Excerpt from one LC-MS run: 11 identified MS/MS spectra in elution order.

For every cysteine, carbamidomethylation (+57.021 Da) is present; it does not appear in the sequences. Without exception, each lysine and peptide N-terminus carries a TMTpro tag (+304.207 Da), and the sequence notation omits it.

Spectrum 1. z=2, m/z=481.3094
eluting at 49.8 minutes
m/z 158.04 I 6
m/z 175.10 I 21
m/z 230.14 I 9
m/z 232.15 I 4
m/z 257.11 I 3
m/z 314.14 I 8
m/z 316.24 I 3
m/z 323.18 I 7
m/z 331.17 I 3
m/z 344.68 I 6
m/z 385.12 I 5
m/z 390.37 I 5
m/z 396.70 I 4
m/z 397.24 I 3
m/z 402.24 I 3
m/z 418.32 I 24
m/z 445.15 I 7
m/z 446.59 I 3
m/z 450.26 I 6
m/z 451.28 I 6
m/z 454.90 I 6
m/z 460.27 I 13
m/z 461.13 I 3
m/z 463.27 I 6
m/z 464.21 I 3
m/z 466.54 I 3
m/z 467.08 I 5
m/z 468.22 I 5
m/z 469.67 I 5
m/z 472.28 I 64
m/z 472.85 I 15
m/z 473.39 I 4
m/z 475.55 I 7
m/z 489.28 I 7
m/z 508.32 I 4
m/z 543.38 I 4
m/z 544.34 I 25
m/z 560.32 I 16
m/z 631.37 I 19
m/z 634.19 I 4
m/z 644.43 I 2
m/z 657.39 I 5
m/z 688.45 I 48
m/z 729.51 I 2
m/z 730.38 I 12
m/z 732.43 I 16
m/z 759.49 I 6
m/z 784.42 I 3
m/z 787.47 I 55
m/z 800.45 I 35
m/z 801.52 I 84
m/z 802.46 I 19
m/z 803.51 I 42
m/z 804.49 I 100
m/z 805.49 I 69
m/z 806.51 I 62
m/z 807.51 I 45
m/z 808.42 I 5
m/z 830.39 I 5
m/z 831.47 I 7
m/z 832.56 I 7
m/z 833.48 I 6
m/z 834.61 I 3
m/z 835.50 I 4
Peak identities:
* 472.28 = precursor-H2O²⁺
* 787.47 = b_6
* 688.45 = b_5
* 544.34 = y_6
* 418.32 = b_1
* 175.10 = y_1
* 631.37 = b_4
* 560.32 = b_3
* 314.14 = y_3-NH3
* 489.28 = b_2
* 158.04 = y_1-NH3
* 759.49 = a_6
* 390.37 = a_1
* 257.11 = y_2-NH3
* 402.24 = y_4
* 331.17 = y_3
Putative peptide: LAAAGVR
How sure: highly likely, 85%

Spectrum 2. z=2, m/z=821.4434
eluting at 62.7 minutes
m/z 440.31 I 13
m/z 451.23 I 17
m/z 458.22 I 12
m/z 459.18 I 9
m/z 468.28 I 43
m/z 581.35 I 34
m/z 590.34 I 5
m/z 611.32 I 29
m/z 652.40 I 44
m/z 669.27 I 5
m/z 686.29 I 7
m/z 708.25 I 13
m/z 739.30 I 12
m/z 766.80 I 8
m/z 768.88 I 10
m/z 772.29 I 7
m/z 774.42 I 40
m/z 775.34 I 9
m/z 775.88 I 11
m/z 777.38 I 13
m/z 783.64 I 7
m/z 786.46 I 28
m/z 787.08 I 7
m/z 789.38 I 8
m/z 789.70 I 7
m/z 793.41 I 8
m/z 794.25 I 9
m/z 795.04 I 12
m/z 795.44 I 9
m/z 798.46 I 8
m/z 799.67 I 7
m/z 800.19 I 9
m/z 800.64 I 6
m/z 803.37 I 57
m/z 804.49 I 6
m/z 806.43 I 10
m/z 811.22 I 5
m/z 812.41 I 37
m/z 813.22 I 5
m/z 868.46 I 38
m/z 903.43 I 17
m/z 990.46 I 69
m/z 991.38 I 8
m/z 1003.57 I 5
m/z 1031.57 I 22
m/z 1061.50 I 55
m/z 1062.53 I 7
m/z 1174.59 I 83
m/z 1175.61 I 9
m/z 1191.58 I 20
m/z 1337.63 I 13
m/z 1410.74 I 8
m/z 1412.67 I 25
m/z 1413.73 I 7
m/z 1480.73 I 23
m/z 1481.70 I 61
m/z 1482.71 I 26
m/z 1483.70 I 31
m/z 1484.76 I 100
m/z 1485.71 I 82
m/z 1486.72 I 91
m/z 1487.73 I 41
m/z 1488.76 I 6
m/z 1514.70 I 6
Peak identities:
* 1174.59 = y_7
* 990.46 = y_5
* 1061.50 = y_6
* 652.40 = b_3
* 468.28 = b_1
* 774.42 = y_3
* 868.46 = b_5
* 812.41 = precursor-H2O²⁺
* 581.35 = b_2
* 611.32 = y_2
* 1031.57 = b_6
* 1191.58 = b_7
* 903.43 = y_4
* 451.23 = y_1
* 440.31 = a_1
* 739.30 = b_4
* 775.34 = y_3 iso1
* 1175.61 = y_7 iso1
* 991.38 = y_5 iso1
* 1062.53 = y_6 iso1
* 1003.57 = a_6
Putative peptide: YLASEYCK
How sure: almost certain, 99%

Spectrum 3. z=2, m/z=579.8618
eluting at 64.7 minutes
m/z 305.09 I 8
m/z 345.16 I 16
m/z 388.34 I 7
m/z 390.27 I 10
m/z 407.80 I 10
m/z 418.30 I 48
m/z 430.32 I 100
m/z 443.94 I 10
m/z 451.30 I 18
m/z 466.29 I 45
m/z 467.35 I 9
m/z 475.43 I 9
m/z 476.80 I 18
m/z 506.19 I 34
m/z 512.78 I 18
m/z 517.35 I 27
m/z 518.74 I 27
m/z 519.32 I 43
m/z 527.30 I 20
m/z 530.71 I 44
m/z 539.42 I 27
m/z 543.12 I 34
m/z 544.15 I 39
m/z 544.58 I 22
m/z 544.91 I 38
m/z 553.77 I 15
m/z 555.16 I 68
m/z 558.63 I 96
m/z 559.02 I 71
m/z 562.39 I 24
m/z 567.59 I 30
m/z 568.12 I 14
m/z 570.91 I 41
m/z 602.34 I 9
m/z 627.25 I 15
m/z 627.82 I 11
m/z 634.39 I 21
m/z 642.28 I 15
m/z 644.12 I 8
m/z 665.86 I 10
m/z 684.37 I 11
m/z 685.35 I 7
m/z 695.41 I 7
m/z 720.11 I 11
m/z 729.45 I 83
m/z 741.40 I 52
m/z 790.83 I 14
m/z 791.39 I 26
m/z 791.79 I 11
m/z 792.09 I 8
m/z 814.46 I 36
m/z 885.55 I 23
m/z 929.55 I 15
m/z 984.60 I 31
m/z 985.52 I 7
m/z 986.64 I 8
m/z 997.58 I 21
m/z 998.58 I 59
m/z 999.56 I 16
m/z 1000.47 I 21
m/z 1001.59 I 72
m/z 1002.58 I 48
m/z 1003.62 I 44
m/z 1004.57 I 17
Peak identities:
* 741.40 = y_7
* 418.30 = b_1
* 570.91 = precursor-H2O²⁺
* 814.46 = b_5
* 984.60 = b_7
* 885.55 = b_6
* 345.16 = y_3
* 684.37 = y_6
* 390.27 = a_1
* 475.43 = b_2
* 985.52 = b_7 iso1
Putative peptide: IGPIEAVR
How sure: highly likely, 90%

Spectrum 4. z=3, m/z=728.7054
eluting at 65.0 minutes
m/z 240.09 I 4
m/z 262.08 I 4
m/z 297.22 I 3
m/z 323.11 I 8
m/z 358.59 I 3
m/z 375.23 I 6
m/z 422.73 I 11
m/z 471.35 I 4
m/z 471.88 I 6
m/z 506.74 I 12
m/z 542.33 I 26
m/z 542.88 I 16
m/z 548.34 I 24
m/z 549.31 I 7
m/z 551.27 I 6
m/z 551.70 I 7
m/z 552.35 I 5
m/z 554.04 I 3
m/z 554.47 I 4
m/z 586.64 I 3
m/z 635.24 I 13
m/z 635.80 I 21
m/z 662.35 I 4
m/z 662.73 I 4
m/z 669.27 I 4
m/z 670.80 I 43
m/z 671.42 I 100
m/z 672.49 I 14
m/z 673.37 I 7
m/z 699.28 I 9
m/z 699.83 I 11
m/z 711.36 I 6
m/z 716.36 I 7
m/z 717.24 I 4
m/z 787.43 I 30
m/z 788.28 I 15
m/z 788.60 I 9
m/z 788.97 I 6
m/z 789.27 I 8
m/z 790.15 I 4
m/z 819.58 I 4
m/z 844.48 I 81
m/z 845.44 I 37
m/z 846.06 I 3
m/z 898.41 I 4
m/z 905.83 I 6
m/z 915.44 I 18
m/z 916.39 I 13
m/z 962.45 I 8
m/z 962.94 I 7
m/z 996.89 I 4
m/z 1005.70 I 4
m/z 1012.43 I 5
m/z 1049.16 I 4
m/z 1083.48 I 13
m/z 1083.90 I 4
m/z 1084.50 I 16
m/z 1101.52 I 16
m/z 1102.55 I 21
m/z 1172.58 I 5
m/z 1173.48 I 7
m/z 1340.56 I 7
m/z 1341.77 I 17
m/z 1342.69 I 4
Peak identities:
* 844.48 = b_6
* 670.80 = y_12²⁺
* 845.44 = b_6 iso1
* 787.43 = y_7
* 542.33 = b_9²⁺ or y_9-H2O²⁺
* 548.34 = b_3
* 635.80 = b_10²⁺
* 915.44 = y_8
* 1101.52 = y_9
* 1084.50 = y_9-NH3
* 788.28 = y_7 iso1
* 1083.48 = b_9 or y_9-H2O
* 916.39 = y_8 iso1
* 422.73 = b_6²⁺
* 699.83 = b_11²⁺
* 1340.56 = y_12
* 716.36 = b_5
* 549.31 = b_3 iso1
* 375.23 = y_3
* 551.27 = y_9²⁺
* 1172.58 = y_10
* 1012.43 = b_8
* 898.41 = y_8-NH3
* 262.08 = y_2
* 717.24 = b_5 iso1
* 1005.70 = b_17²⁺
Putative peptide: AGDPAQPAAWQDPAELSR
How sure: almost certain, 99%

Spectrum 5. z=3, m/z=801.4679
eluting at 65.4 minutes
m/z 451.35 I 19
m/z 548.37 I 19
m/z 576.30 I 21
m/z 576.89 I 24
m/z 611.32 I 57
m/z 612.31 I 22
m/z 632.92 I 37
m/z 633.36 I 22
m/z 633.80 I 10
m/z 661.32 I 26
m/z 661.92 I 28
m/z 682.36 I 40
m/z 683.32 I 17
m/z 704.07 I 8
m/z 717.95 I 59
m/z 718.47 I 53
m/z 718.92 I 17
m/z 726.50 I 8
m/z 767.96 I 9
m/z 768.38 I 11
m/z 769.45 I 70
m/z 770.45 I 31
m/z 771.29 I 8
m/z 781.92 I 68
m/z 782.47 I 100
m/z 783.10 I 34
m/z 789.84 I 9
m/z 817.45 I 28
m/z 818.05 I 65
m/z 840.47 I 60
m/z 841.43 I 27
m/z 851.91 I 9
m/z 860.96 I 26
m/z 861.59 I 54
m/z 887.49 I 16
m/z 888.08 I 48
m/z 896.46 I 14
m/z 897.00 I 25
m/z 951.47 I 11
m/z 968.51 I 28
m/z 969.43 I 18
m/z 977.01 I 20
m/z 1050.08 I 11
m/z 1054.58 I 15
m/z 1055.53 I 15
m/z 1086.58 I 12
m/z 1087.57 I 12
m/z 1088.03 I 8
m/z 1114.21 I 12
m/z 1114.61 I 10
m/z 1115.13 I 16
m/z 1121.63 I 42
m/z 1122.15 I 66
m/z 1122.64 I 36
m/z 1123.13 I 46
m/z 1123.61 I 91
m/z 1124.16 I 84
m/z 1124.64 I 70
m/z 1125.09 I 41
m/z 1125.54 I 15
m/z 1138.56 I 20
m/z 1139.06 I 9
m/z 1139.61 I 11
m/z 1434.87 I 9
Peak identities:
* 782.47 = b_9²⁺
* 769.45 = y_4
* 840.47 = y_5
* 717.95 = b_8²⁺
* 611.32 = y_2
* 682.36 = y_3
* 632.92 = b_6²⁺
* 770.45 = y_4 iso1
* 968.51 = y_6
* 817.45 = b_10²⁺
* 841.43 = y_5 iso1
* 661.32 = b_7²⁺
* 860.96 = b_11²⁺
* 897.00 = b_12²⁺
* 612.31 = y_2 iso1
* 576.30 = b_5²⁺
* 1138.56 = y_8
* 977.01 = b_13²⁺
* 451.35 = y_1
* 969.43 = y_6 iso1
* 683.32 = y_3 iso1
* 887.49 = b_12-H2O²⁺
* 951.47 = y_6-NH3
* 1434.87 = b_8
Putative peptide: GKVEELGLQASACK
How sure: almost certain, 99%

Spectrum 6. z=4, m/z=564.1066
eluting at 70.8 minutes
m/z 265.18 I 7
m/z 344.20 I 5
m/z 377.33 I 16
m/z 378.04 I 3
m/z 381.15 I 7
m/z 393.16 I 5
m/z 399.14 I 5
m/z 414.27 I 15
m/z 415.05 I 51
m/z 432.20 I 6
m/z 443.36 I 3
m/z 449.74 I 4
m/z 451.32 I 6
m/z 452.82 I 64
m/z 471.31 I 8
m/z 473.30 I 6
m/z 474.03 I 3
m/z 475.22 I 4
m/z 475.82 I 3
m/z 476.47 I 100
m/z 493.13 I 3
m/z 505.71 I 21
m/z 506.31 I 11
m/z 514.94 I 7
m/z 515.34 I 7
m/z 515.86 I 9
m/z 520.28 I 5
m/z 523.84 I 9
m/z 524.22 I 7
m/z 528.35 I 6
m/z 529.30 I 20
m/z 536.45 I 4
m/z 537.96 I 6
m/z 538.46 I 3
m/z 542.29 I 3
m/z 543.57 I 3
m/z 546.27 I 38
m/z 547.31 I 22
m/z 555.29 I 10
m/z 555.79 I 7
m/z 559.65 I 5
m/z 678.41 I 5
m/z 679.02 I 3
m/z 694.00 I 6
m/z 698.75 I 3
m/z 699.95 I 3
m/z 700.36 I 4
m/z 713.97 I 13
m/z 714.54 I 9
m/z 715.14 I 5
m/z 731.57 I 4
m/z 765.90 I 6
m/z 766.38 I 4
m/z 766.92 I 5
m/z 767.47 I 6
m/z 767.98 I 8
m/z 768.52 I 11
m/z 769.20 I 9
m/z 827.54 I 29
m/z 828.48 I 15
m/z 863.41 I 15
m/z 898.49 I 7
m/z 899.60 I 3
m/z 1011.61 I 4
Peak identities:
* 476.47 = b_8³⁺
* 452.82 = b_7³⁺
* 827.54 = y_7
* 414.27 = y_7²⁺
* 828.48 = y_7 iso1
* 713.97 = b_8²⁺
* 506.31 = y_9²⁺
* 515.86 = b_4²⁺
* 898.49 = y_8
* 678.41 = b_7²⁺
* 449.74 = y_8²⁺
* 1011.61 = y_9
* 899.60 = y_8 iso1
Putative peptide: KGVHVLLAPTVNLQR
How sure: almost certain, 99%

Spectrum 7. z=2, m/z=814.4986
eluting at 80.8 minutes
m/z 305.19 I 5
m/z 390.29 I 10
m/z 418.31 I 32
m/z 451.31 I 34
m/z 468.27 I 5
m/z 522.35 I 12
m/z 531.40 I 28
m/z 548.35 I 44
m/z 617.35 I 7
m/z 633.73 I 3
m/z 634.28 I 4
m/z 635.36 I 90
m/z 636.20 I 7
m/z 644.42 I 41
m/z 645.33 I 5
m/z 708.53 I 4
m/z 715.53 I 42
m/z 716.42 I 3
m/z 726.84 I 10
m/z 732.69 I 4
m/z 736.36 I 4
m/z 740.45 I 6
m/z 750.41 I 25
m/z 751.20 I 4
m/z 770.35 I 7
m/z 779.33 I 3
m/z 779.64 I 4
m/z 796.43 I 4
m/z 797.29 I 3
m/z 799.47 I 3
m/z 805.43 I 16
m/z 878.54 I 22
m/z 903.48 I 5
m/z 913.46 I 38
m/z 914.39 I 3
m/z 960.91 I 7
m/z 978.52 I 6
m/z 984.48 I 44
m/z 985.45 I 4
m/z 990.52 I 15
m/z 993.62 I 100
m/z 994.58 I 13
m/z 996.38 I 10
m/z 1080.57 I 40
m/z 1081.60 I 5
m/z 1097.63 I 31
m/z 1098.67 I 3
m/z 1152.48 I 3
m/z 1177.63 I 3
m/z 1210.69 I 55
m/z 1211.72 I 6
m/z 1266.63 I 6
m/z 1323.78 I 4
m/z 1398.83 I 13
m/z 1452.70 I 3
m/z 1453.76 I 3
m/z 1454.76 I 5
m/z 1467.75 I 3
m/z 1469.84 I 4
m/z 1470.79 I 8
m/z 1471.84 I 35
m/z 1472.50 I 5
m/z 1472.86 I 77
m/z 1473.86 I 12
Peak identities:
* 993.62 = b_6
* 635.36 = y_3
* 1210.69 = y_8
* 548.35 = y_2
* 984.48 = y_6
* 715.53 = b_4
* 644.42 = b_3
* 1080.57 = b_7
* 913.46 = y_5
* 451.31 = y_1
* 418.31 = b_1
* 1097.63 = y_7
* 531.40 = b_2
* 750.41 = y_4
* 878.54 = b_5
* 805.43 = precursor-H2O²⁺
* 994.58 = b_6 iso1
* 390.29 = a_1
* 636.20 = y_3 iso1
* 617.35 = y_3-H2O
* 1211.72 = y_8 iso1
* 645.33 = b_3 iso1
* 1081.60 = b_7 iso1
* 985.45 = y_6 iso1
* 914.39 = y_5 iso1
* 1177.63 = b_8
* 1098.67 = y_7 iso1
* 716.42 = b_4 iso1
Putative peptide: ILLAYDSPK
How sure: almost certain, 99%

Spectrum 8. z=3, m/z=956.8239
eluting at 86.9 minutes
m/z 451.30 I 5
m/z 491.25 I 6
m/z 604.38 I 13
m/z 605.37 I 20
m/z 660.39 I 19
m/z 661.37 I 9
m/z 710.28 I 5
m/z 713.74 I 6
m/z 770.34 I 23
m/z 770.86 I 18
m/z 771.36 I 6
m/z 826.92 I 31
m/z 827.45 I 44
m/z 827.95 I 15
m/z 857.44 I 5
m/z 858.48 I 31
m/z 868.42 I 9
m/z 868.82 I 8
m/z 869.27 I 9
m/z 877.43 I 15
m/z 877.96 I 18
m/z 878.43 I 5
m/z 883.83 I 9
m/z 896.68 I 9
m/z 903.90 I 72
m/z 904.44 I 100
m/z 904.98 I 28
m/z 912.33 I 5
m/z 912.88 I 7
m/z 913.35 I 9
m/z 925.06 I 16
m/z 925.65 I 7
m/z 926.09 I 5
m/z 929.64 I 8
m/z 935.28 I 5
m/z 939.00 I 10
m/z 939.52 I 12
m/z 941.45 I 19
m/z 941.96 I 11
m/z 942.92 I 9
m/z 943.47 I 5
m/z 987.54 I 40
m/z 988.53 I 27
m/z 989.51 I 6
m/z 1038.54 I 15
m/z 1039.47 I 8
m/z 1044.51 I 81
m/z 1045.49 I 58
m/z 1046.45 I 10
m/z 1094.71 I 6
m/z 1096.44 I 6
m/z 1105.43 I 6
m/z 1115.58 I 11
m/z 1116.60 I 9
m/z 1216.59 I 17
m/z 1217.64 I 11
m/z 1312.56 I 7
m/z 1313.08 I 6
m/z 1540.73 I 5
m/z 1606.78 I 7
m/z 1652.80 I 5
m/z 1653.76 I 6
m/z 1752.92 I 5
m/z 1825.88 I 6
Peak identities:
* 904.44 = b_15-H2O²⁺
* 1044.51 = y_10
* 1045.49 = y_10 iso1
* 987.54 = y_9
* 826.92 = b_13²⁺
* 988.53 = y_9 iso1
* 770.34 = b_12²⁺
* 941.45 = b_16²⁺
* 660.39 = y_6
* 1216.59 = y_12
* 877.43 = b_14²⁺
* 1038.54 = b_7
* 939.52 = b_6
* 1115.58 = y_11
* 1217.64 = y_12 iso1
* 913.35 = b_15²⁺
* 868.42 = b_5
* 1116.60 = y_11 iso1
* 661.37 = y_6 iso1
* 1039.47 = b_7 iso1
* 1653.76 = b_13 iso1
* 1540.73 = y_15-NH3
* 1652.80 = b_13
Putative peptide: YVDADAVTDGDLITAGPTEPVAFAR
How sure: highly likely, 90%

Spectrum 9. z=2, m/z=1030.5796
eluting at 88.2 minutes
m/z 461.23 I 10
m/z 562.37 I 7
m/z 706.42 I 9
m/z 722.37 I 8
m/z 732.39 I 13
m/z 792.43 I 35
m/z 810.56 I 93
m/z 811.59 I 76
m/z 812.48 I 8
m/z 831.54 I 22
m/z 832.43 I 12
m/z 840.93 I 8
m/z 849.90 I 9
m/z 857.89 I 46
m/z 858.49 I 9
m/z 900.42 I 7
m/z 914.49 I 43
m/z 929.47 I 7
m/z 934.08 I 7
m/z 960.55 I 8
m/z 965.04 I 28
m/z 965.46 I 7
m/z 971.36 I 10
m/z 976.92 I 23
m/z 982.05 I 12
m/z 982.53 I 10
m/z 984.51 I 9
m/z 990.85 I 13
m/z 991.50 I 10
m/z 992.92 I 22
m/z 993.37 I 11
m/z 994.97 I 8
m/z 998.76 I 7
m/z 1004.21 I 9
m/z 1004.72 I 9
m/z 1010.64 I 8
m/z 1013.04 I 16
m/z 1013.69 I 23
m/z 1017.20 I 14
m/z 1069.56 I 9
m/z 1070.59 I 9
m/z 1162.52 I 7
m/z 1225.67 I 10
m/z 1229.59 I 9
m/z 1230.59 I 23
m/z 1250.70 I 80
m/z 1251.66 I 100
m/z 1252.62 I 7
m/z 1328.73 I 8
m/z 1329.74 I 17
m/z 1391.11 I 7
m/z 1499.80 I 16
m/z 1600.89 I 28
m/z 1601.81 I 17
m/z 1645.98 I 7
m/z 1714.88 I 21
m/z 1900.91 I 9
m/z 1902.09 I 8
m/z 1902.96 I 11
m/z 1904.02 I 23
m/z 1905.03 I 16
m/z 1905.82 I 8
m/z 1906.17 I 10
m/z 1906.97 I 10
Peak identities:
* 810.56 = y_8
* 1250.70 = b_10
* 792.43 = y_8-H2O
* 831.54 = b_6
* 1329.74 = b_11-H2O
* 732.39 = b_5
* 832.43 = b_6 iso1
* 461.23 = b_2
* 991.50 = b_7
* 1069.56 = y_11
* 849.90 = y_17²⁺
* 1229.59 = y_12
* 840.93 = y_17-H2O²⁺
* 1328.73 = y_13
* 562.37 = b_3
Putative peptide: GVTGIVCGSDPLALGAIR
How sure: highly likely, 90%

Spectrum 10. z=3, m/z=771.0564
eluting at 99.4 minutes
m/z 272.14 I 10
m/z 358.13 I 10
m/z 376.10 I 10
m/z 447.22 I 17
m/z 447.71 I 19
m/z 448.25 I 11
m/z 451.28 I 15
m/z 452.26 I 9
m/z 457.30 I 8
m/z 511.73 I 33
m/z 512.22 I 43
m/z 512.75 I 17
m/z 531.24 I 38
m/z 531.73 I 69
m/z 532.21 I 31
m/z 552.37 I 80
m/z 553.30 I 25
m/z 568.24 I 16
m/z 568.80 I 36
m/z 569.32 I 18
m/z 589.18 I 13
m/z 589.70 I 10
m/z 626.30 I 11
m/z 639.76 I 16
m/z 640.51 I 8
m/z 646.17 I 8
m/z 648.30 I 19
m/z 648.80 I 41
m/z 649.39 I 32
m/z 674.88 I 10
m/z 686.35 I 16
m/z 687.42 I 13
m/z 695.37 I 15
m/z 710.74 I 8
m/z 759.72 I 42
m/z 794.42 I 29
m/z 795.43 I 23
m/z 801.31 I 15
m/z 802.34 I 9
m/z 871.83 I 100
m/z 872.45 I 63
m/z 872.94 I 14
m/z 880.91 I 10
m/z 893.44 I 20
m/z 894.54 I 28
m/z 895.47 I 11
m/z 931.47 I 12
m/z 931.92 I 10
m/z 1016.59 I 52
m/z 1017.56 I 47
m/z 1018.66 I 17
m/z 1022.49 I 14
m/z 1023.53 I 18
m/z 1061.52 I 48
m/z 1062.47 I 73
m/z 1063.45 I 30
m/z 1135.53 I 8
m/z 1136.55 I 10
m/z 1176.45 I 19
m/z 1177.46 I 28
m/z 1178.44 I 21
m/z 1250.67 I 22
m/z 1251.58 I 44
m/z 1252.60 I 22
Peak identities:
* 531.73 = y_9²⁺
* 1061.52 = y_9
* 759.72 = y_13²⁺
* 794.42 = b_4
* 1250.67 = b_8
* 893.44 = b_5
* 1176.45 = y_10
* 686.35 = y_6
* 801.31 = y_7
* 695.37 = b_3
* 1022.49 = b_6
* 589.18 = y_5 or y_10²⁺
* 626.30 = b_8²⁺
* 272.14 = y_2
* 802.34 = y_7 iso1
* 1135.53 = b_7
Putative peptide: FGWVVELDPYDPESTPR
How sure: highly likely, 90%

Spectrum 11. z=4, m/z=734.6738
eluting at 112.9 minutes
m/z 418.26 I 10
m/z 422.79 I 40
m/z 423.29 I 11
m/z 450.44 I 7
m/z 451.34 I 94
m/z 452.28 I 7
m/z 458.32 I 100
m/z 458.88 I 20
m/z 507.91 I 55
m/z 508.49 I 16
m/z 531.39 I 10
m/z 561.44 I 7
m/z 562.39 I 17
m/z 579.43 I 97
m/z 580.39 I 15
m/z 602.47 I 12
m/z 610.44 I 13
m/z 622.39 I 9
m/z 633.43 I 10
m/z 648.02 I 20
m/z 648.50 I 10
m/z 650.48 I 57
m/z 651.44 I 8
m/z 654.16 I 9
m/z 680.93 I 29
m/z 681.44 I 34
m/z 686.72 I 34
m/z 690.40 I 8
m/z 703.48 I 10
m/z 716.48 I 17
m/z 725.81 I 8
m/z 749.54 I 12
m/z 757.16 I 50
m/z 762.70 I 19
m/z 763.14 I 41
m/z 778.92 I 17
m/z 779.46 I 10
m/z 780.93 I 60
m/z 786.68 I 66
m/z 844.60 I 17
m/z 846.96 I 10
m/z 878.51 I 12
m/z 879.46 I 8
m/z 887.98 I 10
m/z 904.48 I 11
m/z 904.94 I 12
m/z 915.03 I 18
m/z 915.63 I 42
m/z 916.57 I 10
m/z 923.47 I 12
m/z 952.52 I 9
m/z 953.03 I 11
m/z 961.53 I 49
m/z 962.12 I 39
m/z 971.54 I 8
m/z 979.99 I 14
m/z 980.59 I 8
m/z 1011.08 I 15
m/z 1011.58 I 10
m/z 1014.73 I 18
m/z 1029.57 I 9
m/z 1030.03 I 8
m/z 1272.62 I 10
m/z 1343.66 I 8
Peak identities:
* 579.43 = y_2
* 451.34 = y_1
* 650.48 = y_3
* 507.91 = b_7²⁺
* 961.53 = y_15²⁺
* 915.63 = b_6
* 422.79 = b_5²⁺
* 1014.73 = b_7
* 844.60 = b_5
* 778.92 = b_12²⁺
* 562.39 = y_2-NH3
* 1011.08 = y_16²⁺
* 580.39 = y_2 iso1
* 979.99 = b_16²⁺
* 749.54 = y_4
* 923.47 = b_15²⁺
* 602.47 = b_3
* 878.51 = y_5
* 904.48 = y_14²⁺
* 703.48 = a_4
* 916.57 = b_6 iso1
* 846.96 = y_13²⁺
* 531.39 = b_2
* 633.43 = y_3-NH3
* 418.26 = b_1
* 887.98 = b_14²⁺
* 1029.57 = b_17²⁺
* 651.44 = y_3 iso1
* 879.46 = y_5 iso1
* 690.40 = y_10²⁺
* 452.28 = y_1 iso1
* 561.44 = y_2-H2O
Putative peptide: ILAELAVNDQNAFAALVEVAQK
How sure: almost certain, 99%

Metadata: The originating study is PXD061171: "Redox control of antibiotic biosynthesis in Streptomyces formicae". Organism: Streptomyces formicae. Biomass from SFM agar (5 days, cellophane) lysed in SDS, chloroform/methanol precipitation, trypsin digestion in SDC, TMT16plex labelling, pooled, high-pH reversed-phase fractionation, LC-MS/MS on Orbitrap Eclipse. Sample details: material: whole-cell biomass; medium: SFM agar; time: 5 days growth. The protein sample was treated with trypsin for digestion. Peptides were fragmented with CID and the spectra were recorded on Orbitrap Eclipse. Fragment tolerance: 0.5 m/z.